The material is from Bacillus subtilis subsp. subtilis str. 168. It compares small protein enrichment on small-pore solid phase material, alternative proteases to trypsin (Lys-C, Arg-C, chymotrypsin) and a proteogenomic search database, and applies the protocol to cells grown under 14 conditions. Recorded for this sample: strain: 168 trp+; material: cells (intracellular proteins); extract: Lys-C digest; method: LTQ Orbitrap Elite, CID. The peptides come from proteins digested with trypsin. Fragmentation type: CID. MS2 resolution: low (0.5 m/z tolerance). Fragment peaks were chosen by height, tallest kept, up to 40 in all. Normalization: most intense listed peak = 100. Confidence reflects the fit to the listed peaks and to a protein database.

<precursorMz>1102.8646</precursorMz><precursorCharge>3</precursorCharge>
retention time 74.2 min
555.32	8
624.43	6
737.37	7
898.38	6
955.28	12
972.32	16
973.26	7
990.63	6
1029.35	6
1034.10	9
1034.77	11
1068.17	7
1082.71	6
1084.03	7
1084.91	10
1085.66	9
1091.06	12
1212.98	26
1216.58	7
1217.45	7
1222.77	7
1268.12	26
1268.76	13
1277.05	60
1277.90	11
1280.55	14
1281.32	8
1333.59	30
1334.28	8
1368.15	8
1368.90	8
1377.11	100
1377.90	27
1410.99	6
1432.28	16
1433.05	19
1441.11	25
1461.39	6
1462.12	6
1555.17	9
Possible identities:
#1 (+26.02)-ATDLQSIQDEISALTDEIDGISNRTEFNGK (less likely)
Peak identities: 555.32 b5; 624.43 b6-H2O; 737.37 b7-H2O; 898.38 y16 2+; 955.28 y17 2+; 990.63 y18 2+; 1034.10 y19 2+ or b19-H2O 2+; 1212.98 y22 2+; 1222.77 y11; 1277.05 y23 2+; 1333.59 y24 2+; 1377.11 y25 2+; 1441.11 y26 2+; 1555.17 y28 2+